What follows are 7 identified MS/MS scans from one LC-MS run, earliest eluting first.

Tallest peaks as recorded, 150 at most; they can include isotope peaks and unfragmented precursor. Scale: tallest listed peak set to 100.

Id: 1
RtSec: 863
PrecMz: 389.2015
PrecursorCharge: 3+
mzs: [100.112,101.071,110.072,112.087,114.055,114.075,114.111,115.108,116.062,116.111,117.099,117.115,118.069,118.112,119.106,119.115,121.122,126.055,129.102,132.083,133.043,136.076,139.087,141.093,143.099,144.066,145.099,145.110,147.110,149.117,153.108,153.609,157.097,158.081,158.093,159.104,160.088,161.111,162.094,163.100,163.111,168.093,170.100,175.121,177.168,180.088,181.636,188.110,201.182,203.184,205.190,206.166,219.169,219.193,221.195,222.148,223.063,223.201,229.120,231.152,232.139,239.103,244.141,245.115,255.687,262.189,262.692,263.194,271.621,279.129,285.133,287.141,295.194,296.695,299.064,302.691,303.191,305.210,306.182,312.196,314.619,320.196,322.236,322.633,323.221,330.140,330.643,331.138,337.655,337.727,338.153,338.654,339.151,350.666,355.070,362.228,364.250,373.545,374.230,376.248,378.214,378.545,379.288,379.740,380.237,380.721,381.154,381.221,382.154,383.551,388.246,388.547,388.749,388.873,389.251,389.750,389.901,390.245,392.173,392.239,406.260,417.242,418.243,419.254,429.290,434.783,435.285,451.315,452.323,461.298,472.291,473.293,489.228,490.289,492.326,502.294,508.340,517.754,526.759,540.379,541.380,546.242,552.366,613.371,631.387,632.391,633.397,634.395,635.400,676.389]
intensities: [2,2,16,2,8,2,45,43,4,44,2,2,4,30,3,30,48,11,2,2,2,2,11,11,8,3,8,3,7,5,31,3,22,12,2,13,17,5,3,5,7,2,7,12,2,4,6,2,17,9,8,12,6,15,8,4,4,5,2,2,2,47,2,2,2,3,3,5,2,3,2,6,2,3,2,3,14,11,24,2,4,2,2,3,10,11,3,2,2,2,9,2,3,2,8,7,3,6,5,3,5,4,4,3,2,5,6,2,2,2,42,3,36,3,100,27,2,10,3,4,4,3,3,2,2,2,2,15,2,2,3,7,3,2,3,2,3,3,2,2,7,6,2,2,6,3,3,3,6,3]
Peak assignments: 175.121 (y1 +R) | 232.139 (y2 +G) | 392.173 (y3 +C[Carbamidomethyl]) | 489.228 (y4 +P) | 245.115 (y4++) | 546.242 (y5 +G) | 331.138 (y6++ +D) | 158.093 (y1-NH3) | 322.633 (y6-NH3++) | 112.087 (R-NH3 immonium) | 133.043 (C(cam) immonium) | 114.111 (reporter ion) | 115.108 (reporter ion) | 116.111 (reporter ion) | 117.115 (reporter ion) | 118.112 (reporter ion) | 119.106 (reporter ion) | 119.115 (reporter ion) | 121.122 (reporter ion)
Best hit: [iTRAQ8plex]-LSDGPC[Carbamidomethyl]GR (confidence 0.90)
Chemical formula: C40[13C]7H80N15[15N]O16S | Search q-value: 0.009 | Stretches of unproven order: L1-S2

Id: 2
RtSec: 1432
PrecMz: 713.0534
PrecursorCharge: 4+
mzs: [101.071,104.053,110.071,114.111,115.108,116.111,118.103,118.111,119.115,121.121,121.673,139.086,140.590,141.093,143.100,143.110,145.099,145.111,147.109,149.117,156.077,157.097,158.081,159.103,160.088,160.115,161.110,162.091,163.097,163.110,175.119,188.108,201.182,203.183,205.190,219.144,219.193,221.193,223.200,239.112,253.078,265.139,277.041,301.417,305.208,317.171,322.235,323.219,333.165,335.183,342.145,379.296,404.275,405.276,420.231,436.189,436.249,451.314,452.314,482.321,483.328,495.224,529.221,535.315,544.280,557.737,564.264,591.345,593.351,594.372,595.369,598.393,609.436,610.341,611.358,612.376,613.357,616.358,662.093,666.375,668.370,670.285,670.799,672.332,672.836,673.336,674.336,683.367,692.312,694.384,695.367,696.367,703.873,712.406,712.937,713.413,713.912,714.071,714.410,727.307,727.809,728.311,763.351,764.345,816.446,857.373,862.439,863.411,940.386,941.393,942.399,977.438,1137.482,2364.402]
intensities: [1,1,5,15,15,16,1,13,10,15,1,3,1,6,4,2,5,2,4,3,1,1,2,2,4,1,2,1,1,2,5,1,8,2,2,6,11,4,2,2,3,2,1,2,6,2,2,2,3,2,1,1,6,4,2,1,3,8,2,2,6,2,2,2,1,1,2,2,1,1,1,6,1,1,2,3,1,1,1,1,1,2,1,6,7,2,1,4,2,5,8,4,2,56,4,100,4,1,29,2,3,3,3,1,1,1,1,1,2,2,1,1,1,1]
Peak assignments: 175.119 (y1 +R) | 436.189 (y3 +TC[Carbamidomethyl]) | 564.264 (y4 +Q) | 692.312 (y5 +Q) | 763.351 (y6 +A) | 977.438 (y8 +DV) | 1137.482 (y9 +C[Carbamidomethyl]) | 420.231 (b1 +[iTRAQ8plex]-D) | 670.285 (b8++) | 727.307 (b9++ +N) | 101.071 (Q immonium) | 104.053 (M immonium) | 110.071 (H immonium) | 305.208 (cleaved tag) | 114.111 (reporter ion) | 115.108 (reporter ion) | 116.111 (reporter ion) | 118.103 (reporter ion) | 118.111 (reporter ion) | 119.115 (reporter ion) | 121.121 (reporter ion) | 727.809 (b9++ isotope) | 728.311 (b9++ 2nd isotope)
Best hit: [iTRAQ8plex]-DHVHC[Carbamidomethyl]C[Carbamidomethyl]PENMQC[Carbamidomethyl]DVAQQTC[Carbamidomethyl]R (confidence 0.90)
Chemical formula: C104[13C]7H177N38[15N]O39S5 | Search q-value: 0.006 | Stretches of unproven order: H2-E8, M10-Q11, D13-V14, T18-C19

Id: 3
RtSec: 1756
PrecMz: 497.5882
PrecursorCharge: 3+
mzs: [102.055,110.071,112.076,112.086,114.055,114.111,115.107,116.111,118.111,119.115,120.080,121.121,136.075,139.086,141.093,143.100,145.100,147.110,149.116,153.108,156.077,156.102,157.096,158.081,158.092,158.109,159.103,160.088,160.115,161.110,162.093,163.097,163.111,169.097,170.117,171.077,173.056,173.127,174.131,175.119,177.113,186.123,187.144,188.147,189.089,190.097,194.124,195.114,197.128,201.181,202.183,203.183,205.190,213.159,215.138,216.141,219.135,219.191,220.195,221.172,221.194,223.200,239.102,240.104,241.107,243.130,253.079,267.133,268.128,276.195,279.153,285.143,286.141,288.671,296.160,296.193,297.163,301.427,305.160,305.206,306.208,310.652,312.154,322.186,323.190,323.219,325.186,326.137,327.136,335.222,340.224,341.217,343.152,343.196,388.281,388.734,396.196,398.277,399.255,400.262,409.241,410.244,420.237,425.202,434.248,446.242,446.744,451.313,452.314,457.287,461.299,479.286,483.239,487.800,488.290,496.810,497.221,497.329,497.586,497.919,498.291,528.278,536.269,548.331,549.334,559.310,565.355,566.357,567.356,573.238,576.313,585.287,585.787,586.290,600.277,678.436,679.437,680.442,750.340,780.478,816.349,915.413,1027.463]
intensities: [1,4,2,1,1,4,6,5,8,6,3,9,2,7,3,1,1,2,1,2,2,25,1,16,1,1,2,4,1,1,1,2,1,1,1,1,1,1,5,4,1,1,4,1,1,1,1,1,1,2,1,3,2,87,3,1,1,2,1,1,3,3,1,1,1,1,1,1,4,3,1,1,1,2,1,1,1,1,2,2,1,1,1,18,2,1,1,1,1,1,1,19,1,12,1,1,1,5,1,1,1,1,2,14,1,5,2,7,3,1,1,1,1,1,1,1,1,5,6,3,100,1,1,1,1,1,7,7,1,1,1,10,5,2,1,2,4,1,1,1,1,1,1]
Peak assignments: 175.119 (y1 +R) | 322.186 (y2 +F) | 600.277 (y4 +YD) | 816.349 (y6 +TD) | 915.413 (y7 +V) | 536.269 (y8++ +R) | 420.237 (b1 +[iTRAQ8plex]-D) | 288.671 (b2++ +R) | 388.734 (b4++ +VT) | 446.242 (b5++ +D) | 585.287 (b7++ +YD) | 158.092 (y1-NH3) | 305.160 (y2-NH3) | 559.310 (b2-NH3) | 497.586 (prec+++) | 112.086 (R-NH3 immonium) | 136.075 (Y immonium) | 114.111 (reporter ion) | 115.107 (reporter ion) | 116.111 (reporter ion) | 118.111 (reporter ion) | 119.115 (reporter ion) | 121.121 (reporter ion) | 323.190 (y2 isotope) | 446.744 (b5++ isotope) | 497.919 (prec+++ isotope) | 585.787 (b7++ isotope) | 586.290 (b7++ 2nd isotope)
Best hit: [iTRAQ8plex]-DRVTDYDFR (confidence 0.90)
Chemical formula: C58[13C]7H99N18[15N]O21 | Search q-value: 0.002 | Stretches of unproven order: Y6-D7

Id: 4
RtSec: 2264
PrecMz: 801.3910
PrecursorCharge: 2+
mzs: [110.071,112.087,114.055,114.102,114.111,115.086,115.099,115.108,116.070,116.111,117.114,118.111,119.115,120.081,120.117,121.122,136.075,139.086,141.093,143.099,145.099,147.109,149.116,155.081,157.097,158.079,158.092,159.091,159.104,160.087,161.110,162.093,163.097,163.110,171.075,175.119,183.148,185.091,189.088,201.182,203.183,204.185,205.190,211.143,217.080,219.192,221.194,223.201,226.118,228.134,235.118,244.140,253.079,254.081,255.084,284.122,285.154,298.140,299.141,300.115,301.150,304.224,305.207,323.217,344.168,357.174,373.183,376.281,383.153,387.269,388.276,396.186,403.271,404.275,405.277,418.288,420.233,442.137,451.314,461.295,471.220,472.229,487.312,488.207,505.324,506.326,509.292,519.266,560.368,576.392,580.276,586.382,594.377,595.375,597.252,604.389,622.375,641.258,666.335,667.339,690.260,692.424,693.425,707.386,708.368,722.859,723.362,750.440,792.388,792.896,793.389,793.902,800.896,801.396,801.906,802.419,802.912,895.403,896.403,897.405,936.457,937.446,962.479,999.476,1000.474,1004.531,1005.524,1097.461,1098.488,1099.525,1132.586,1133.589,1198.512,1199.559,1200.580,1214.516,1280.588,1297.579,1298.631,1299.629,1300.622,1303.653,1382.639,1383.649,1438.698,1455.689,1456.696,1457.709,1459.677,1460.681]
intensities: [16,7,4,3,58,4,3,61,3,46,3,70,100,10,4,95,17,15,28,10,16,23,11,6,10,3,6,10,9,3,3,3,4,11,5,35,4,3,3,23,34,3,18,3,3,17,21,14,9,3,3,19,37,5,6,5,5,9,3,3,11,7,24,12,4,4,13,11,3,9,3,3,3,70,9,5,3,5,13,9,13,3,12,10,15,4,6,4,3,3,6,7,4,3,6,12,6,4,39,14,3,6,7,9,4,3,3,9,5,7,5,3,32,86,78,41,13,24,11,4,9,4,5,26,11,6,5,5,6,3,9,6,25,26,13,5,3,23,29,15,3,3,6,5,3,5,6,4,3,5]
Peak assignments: 175.119 (y1 +R) | 519.266 (y4 +GTW) | 666.335 (y5 +F) | 895.403 (y8 +GGD) | 1097.461 (y10 +SD) | 1198.512 (y11 +T) | 404.275 (b1 +[iTRAQ8plex]-V) | 505.324 (b2 +T) | 707.386 (b4 +SD) | 936.457 (b7 +GGD) | 158.092 (y1-NH3) | 344.168 (y2-NH3) | 487.312 (b2-H2O) | 376.281 (a1) | 792.388 (prec-H2O++) | 801.396 (prec++) | 112.087 (R-NH3 immonium) | 159.091 (W immonium) | 114.102 (reporter ion) | 114.111 (reporter ion) | 115.108 (reporter ion) | 116.111 (reporter ion) | 117.114 (reporter ion) | 118.111 (reporter ion) | 119.115 (reporter ion) | 120.117 (reporter ion) | 121.122 (reporter ion) | 405.277 (b1 isotope) | 506.326 (b2 isotope) | 667.339 (y5 isotope) | 792.896 (prec-H2O++ isotope) | 896.403 (y8 isotope) | 897.405 (y8 2nd isotope)
Best hit: [iTRAQ8plex]-VTSDGGDFGTWR (confidence 0.99)
Chemical formula: C63[13C]7H104N19[15N]O23 | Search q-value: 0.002 | Stretches of unproven order: S3-D4, G5-D7, G9-W11

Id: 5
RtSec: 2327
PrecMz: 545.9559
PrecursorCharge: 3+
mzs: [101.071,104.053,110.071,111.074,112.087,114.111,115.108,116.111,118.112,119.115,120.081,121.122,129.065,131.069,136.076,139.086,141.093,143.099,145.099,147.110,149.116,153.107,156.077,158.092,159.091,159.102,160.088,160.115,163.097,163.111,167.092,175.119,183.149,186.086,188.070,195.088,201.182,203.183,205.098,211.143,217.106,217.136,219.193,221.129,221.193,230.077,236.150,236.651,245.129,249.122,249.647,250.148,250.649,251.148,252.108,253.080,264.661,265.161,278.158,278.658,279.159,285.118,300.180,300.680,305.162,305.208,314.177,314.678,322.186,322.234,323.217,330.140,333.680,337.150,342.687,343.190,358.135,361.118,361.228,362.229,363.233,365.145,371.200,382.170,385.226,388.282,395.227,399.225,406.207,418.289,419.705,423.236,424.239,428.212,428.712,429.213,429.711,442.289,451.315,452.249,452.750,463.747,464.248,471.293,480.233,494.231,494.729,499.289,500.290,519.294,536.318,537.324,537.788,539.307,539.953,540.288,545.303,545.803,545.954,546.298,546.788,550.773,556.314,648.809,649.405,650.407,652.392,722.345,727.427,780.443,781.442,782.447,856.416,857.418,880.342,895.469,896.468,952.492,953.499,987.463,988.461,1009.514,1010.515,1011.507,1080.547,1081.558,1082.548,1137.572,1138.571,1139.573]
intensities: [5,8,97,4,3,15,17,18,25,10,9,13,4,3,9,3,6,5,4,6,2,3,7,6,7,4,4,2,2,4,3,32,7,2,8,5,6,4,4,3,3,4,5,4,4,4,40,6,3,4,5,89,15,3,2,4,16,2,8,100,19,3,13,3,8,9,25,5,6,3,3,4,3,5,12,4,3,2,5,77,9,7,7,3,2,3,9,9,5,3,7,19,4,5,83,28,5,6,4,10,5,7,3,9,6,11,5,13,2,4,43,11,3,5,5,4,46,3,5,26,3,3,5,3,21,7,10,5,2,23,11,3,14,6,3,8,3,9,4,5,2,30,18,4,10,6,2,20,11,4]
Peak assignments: 175.119 (y1 +R) | 322.186 (y2 +F) | 423.236 (y3 +T) | 536.318 (y4 +L) | 649.405 (y5 +I) | 780.443 (y6 +M) | 895.469 (y7 +D) | 952.492 (y8 +G) | 1009.514 (y9 +G) | 1080.547 (y10 +A) | 1137.572 (y11 +G) | 362.229 (b1 +[iTRAQ8plex]-G) | 499.289 (b2 +H) | 250.148 (b2++) | 556.314 (b3 +G) | 278.658 (b3++) | 314.177 (b4++ +A) | 342.687 (b5++ +G) | 371.200 (b6++ +G) | 856.416 (b7 +D) | 428.712 (b7++) | 987.463 (b8 +M) | 494.231 (b8++) | 550.773 (b9++ +I) | 158.092 (y1-NH3) | 305.162 (y2-NH3) | 406.207 (y3-NH3) | 519.294 (y4-NH3) | 333.680 (b5-H2O++) | 419.705 (b7-H2O++) | 1082.548 (b9-H2O) | 471.293 (a2) | 539.953 (prec-H2O+++) | 545.954 (prec+++) | 101.071 (int GA-CO) | 129.065 (int GA) | 167.092 (int HG-CO) | 186.086 (int GAG) | 195.088 (int HG) | 217.136 (int MI-CO) | 221.129 (int TF-CO) | 230.077 (int GGD) | 245.129 (int MI) | 249.122 (int TF) | 361.118 (int GGDM) | 104.053 (M immonium) | 110.071 (H immonium) | 112.087 (R-NH3 immonium) | 114.111 (reporter ion) | 115.108 (reporter ion) | 116.111 (reporter ion) | 118.112 (reporter ion) | 119.115 (reporter ion) | 121.122 (reporter ion) | 111.074 (H immonium isotope) | 250.649 (b2++ isotope) | 251.148 (b2++ 2nd isotope) | 279.159 (b3++ isotope) | 314.678 (b4++ isotope) | 343.190 (b5++ isotope) | 363.233 (b1 isotope) | 424.239 (y3 isotope) | 429.213 (b7++ isotope) | 494.729 (b8++ isotope) | 500.290 (b2 isotope) | 537.324 (y4 isotope) | 540.288 (prec-H2O+++ isotope) | 650.407 (y5 isotope) | 781.442 (y6 isotope) | 782.447 (y6 2nd isotope) | 857.418 (b7 isotope) | 896.468 (y7 isotope) | 953.499 (y8 isotope) | 988.461 (b8 isotope) | 1010.515 (y9 isotope) | 1081.558 (y10 isotope) | 1138.571 (y11 isotope) | 1139.573 (y11 2nd isotope)
Best hit: [iTRAQ8plex]-GHGAGGDMILTFR (confidence 0.99)
Chemical formula: C64[13C]7H114N21[15N]O20S | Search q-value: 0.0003 | Stretches of unproven order: none

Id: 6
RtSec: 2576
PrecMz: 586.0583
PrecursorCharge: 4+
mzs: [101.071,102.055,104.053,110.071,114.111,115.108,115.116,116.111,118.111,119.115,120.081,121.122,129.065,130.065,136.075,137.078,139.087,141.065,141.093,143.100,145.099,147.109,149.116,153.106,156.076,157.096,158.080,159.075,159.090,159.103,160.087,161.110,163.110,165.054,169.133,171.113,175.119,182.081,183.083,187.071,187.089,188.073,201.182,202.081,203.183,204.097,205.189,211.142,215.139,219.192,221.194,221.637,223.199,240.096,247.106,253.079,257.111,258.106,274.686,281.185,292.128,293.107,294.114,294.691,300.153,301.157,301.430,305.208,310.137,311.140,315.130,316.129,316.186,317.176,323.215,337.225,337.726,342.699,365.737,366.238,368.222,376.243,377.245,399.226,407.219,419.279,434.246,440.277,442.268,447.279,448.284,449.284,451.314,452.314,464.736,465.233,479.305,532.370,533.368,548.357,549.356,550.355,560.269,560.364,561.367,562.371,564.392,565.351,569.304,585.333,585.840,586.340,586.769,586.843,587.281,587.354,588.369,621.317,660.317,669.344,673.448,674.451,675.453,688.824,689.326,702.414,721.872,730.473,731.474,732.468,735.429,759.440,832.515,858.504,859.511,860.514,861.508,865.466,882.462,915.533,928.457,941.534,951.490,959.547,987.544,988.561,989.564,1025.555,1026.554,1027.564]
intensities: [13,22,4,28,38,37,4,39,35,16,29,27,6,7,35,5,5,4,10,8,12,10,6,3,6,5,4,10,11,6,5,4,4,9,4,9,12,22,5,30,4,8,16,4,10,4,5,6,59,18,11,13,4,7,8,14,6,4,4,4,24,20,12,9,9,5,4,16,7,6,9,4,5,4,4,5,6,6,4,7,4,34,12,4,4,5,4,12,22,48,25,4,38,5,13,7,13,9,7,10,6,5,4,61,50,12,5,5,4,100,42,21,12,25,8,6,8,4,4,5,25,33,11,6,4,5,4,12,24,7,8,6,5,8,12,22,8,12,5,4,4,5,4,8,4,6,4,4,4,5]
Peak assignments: 451.314 (y1 +K[iTRAQ8plex]) | 588.369 (y2 +H) | 294.691 (y2++) | 735.429 (y3 +F) | 368.222 (y3++) | 569.304 (y7++) | 442.268 (b1 +[iTRAQ8plex]-H) | 221.637 (b1++) | 342.699 (b3++ +IE) | 407.219 (b4++ +E) | 928.457 (b5 +D) | 464.736 (b5++) | 660.317 (b8++ +LYD) | 688.824 (b9++ +G) | 102.055 (E immonium) | 104.053 (M immonium) | 110.071 (H immonium) | 136.075 (Y immonium) | 305.208 (cleaved tag) | 114.111 (reporter ion) | 115.108 (reporter ion) | 115.116 (reporter ion) | 116.111 (reporter ion) | 118.111 (reporter ion) | 119.115 (reporter ion) | 121.122 (reporter ion) | 137.078 (Y immonium isotope) | 452.314 (y1 isotope) | 465.233 (b5++ isotope) | 689.326 (b9++ isotope)
Best hit: [iTRAQ8plex]-HIEEDLYDGMVFHK[iTRAQ8plex] (confidence 0.99)
Chemical formula: C92[13C]14H161N25[15N]2O30S | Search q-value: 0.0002 | Stretches of unproven order: I2-E3, L6-Y7, M10-V11

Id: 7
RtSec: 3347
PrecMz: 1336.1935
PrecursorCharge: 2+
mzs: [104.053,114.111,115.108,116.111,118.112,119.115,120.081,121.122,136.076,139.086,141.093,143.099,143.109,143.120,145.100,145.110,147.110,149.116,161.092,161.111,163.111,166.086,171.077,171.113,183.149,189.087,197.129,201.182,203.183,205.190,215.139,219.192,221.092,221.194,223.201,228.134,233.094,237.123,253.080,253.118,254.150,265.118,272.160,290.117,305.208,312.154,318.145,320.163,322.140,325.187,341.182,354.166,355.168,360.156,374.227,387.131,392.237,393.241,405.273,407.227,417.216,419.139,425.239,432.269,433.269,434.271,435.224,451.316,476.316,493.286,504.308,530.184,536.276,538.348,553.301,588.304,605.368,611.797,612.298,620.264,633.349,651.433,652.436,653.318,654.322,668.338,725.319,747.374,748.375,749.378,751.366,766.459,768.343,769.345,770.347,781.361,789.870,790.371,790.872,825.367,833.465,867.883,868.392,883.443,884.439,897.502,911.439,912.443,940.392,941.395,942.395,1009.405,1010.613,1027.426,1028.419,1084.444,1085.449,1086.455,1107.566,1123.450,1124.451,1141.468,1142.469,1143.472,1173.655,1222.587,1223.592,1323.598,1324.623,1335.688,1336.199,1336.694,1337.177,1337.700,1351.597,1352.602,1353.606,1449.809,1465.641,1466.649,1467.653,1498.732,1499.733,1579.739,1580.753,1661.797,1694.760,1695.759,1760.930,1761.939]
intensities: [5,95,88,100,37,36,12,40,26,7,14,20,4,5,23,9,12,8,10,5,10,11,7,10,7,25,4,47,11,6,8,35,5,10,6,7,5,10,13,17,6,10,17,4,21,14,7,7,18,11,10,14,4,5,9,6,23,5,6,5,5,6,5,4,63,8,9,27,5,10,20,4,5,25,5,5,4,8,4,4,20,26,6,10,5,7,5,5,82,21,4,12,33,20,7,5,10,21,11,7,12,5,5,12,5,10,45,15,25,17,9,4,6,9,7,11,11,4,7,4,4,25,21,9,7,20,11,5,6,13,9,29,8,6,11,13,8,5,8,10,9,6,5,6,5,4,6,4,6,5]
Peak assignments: 451.316 (y1 +K[iTRAQ8plex]) | 538.348 (y2 +S) | 651.433 (y3 +L) | 766.459 (y4 +D) | 897.502 (y5 +M) | 1173.655 (y7 +YL) | 1760.930 (y12) | 433.269 (b1 +[iTRAQ8plex]-Q) | 504.308 (b2 +A) | 633.349 (b3 +E) | 748.375 (b4 +D) | 911.439 (b5 +Y) | 1107.566 (b7 +PV) | 1222.587 (b8 +D) | 1498.732 (b10 +LY) | 1661.797 (b11 +Y) | 405.273 (a1) | 476.316 (a2) | 883.443 (a5) | 312.154 (int PVD) | 360.156 (int LMD) | 425.239 (int PVDL) | 553.301 (int LYYL) | 588.304 (int PVDLY) | 751.366 (int PVDLYY) | 104.053 (M immonium) | 136.076 (Y immonium) | 114.111 (reporter ion) | 115.108 (reporter ion) | 116.111 (reporter ion) | 118.112 (reporter ion) | 119.115 (reporter ion) | 121.122 (reporter ion) | 434.271 (b1 isotope) | 652.436 (y3 isotope) | 749.378 (b4 isotope) | 884.439 (a5 isotope) | 912.443 (b5 isotope) | 1223.592 (b8 isotope) | 1499.733 (b10 isotope) | 1761.939 (y12 isotope)
Best hit: [iTRAQ8plex]-QAEDYPVDLYYLMDLSK[iTRAQ8plex] (confidence 0.99)
Chemical formula: C108[13C]14H187N25[15N]2O37S | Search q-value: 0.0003 | Stretches of unproven order: P6-V7, L9-Y10

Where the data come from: The sample derives from Penaeus vannamei. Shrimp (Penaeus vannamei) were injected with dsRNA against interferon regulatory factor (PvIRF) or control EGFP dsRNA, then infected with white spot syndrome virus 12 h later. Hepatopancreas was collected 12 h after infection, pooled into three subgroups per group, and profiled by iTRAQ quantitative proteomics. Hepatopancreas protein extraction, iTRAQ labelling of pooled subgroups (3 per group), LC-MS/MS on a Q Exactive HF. Conditions of this sample: material: hepatopancreas; treatment: white spot syndrome virus infection; time: 12 h post infection. enzyme=trypsin. Which instrument? Q Exactive HF.